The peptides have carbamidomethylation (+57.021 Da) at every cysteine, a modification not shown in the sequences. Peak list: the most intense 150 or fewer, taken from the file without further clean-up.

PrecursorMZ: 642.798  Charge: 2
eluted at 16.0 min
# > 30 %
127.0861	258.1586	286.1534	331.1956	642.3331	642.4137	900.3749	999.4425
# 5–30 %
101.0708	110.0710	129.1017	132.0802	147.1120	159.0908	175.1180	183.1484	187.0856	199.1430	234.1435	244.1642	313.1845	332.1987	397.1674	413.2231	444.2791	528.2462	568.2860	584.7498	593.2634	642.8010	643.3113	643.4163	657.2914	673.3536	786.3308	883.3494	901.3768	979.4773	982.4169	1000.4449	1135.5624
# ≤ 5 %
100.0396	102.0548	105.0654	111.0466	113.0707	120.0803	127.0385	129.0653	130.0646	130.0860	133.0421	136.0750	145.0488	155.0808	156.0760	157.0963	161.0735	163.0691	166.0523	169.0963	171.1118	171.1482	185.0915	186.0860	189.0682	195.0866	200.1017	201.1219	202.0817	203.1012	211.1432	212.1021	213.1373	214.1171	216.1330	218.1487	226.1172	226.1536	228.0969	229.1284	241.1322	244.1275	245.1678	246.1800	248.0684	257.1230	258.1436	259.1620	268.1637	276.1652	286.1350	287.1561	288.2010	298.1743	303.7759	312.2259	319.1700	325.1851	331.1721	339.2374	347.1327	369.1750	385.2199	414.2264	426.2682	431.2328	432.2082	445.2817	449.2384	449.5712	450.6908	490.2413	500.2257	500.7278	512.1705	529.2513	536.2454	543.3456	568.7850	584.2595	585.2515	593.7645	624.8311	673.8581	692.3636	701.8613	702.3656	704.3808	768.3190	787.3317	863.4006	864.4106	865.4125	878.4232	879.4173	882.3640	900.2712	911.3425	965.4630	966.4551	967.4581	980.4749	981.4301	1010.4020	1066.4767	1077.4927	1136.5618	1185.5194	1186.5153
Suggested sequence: VWVNEEDHTR
Match probability: 99%
Modified residues: none | Elemental formula: C55H81N17O19 | Theoretical neutral mass: 1283.5895 Da | Explained intensity: 35% | Bond coverage: 9 of 9 | Neutral mass: 1283.581 Da | Termini: one end was not made by the enzyme | Residues the ladder does not order: none
Peaks accounted for:
| m/z | ion |
|---|---|
| 102.0548 | E immonium |
| 110.0710 | H immonium |
| 159.0908 | W immonium |
| 175.1180 | y1 |
| 214.1171 | int(VN) |
| 258.1586 | a2 |
| 259.1620 | a2 iso1 |
| 276.1652 | y2 |
| 286.1534 | b2 |
| 287.1561 | b2 iso1 |
| 385.2199 | b3 |
| 413.2231 | y3 |
| 414.2264 | y3 iso1 |
| 450.6908 | y7(2+) |
| 500.2257 | y8(2+) |
| 500.7278 | y8(2+) iso1 |
| 528.2462 | y4 |
| 529.2513 | y4 iso1 |
| 584.2595 | y9-H2O(2+) |
| 584.7498 | y9-NH3(2+) |
| 585.2515 | y9-NH3(2+) iso1 |
| 593.2634 | y9(2+) |
| 593.7645 | y9(2+) iso1 |
| 642.8010 | prec(2+) |
| 657.2914 | y5 |
| 768.3190 | y6-H2O |
| 786.3308 | y6 |
| 787.3317 | y6 iso1 |
| 882.3640 | y7-H2O |
| 883.3494 | y7-NH3 |
| 900.3749 | y7 |
| 901.3768 | y7 iso1 |
| 981.4301 | y8-H2O |
| 982.4169 | y8-NH3 |
| 999.4425 | y8 |
| 1000.4449 | y8 iso1 |
| 1185.5194 | y9 |
| 1186.5153 | y9 iso1 |

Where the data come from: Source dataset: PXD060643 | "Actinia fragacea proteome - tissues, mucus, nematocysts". Sample from Actinia fragacea. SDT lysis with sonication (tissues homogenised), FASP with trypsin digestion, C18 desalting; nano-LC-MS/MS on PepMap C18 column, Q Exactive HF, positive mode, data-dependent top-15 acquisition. Sample conditions: extract: SDT buffer protein extract, trypsin digest. Digest: trypsin. Measured on Q Exactive HF (HCD).